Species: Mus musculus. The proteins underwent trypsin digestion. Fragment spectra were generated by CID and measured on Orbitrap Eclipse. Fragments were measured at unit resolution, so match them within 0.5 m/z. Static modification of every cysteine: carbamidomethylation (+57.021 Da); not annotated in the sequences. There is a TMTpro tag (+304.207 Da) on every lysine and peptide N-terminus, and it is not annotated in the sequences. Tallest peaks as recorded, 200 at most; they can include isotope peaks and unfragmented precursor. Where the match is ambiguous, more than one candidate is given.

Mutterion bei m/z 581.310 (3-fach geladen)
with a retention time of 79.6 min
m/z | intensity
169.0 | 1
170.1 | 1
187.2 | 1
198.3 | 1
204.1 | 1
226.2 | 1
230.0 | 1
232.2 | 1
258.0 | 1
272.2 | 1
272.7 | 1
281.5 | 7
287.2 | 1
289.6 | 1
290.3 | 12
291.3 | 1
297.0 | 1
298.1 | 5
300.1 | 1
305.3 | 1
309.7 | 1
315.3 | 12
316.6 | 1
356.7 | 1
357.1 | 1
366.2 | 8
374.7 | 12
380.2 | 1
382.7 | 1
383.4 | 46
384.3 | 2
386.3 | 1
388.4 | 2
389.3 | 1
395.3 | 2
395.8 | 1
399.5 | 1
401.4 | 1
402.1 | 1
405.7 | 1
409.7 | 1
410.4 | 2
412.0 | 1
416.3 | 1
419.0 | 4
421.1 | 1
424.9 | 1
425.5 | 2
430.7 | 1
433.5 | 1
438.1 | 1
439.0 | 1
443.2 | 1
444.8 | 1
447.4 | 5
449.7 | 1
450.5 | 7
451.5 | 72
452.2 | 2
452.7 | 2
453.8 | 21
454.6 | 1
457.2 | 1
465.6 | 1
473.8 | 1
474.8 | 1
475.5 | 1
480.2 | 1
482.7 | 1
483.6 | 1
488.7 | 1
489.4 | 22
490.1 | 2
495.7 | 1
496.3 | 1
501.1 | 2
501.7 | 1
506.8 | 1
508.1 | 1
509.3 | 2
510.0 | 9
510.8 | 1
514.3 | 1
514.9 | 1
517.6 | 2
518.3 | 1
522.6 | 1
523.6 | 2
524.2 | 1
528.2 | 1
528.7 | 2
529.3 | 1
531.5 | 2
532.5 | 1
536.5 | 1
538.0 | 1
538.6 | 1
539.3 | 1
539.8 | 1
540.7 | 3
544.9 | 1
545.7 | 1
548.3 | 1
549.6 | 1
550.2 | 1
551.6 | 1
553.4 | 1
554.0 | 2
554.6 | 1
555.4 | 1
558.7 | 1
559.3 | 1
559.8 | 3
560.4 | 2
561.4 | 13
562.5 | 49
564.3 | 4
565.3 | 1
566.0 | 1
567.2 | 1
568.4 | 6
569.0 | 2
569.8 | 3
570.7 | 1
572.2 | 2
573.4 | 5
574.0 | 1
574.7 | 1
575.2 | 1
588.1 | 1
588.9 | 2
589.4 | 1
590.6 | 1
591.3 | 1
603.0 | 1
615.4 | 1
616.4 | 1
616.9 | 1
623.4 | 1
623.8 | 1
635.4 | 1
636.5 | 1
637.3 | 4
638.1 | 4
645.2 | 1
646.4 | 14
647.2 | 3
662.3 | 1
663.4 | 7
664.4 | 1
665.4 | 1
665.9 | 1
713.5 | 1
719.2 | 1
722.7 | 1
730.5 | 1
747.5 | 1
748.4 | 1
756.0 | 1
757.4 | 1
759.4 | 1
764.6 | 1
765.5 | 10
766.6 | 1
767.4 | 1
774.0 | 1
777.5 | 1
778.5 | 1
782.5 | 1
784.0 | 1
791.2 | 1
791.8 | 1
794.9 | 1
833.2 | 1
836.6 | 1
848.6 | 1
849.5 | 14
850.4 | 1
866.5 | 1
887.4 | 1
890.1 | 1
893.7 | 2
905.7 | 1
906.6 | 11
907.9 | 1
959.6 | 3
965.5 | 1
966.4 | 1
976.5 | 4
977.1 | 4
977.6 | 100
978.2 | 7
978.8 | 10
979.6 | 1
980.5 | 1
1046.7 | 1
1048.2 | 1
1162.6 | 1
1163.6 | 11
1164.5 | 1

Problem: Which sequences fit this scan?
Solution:
1) QDDWGAWQK (0.99)

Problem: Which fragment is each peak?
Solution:
977.6: b6
451.5: y1
562.5: y2-NH3
383.4: y3++
489.4: b6++
453.8: b5++
646.4: b3-NH3 or b8++
849.5: b4
561.4: y2-H2O
290.3: y2++
906.6: b5
1163.6: b7
765.5: y3
663.4: b3
447.4: y5++
573.4: b7-H2O++
637.3: b8-H2O++
419.0: y4++
959.6: b6-H2O
540.7: y6++
425.5: b4++
664.4: b3 13C
1164.5: b7 13C
766.6: y3 13C
850.4: b4 13C

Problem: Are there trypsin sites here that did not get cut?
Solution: No site was missed.

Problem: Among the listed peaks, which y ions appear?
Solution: y1, y2, y3, y4, y5 and y6.

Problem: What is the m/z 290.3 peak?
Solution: The peak at m/z 290.3 is assigned to y2++, which represents the last 2 residues (QK), charge 2+.